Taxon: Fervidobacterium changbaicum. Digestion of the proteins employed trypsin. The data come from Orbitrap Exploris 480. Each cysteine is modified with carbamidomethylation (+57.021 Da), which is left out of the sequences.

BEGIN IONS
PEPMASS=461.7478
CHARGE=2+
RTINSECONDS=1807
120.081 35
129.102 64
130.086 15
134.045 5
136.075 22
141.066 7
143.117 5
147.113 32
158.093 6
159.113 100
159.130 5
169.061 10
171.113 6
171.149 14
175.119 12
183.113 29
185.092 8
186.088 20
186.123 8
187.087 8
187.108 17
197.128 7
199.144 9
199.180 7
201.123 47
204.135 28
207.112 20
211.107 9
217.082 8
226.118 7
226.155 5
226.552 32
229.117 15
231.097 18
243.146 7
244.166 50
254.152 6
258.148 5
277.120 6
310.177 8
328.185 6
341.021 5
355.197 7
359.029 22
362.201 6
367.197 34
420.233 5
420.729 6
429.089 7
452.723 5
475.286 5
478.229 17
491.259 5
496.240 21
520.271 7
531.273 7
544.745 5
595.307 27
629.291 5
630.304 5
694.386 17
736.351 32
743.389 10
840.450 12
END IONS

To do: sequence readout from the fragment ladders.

Since the precursor at m/z 461.7478 has charge 2+, its neutral mass is 921.481 Da.

We read the y series from the C-terminus, starting from water plus a proton (19.018):
y1 147.113: +128.095 = K
y2 204.135: +57.022 = G
y3 367.197: +163.062 = Y
y4 496.240: +129.043 = E
y5 595.307: +99.067 = V
y6 694.386: +99.079 = V
The last y ion falls 228.10 short of MH+, which corresponds to a gap that may be D + L/I, or E + V, or M + P, or N + N (this step gives no order)

b ladder as read from the N-terminus, with a proton (1.007) as the base:
b2 229.117: +228.110 = a gap that may be D + L/I, or E + V, or M + P (this step gives no order)
b3 328.185: +99.068 = V

That gives [gap 228.110]VVEYGK; these steps do not settle the rest.

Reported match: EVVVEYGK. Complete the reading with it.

228.110 Da is EV, whose residues add up to 228.111.
The whole peptide comes to 921.481 Da, against 921.481 measured.

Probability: 99%
Fragment matches:
129.102: y1-H2O
130.086: y1-NH3
136.075: Imm-Y
147.113: y1
186.123: y2-H2O
187.108: y2-NH3
201.123: a2
204.135: y2
211.107: b2-H2O
229.117: b2
310.177: b3-H2O
328.185: b3
367.197: y3
478.229: y4-H2O
496.240: y4
595.307: y5
694.386: y6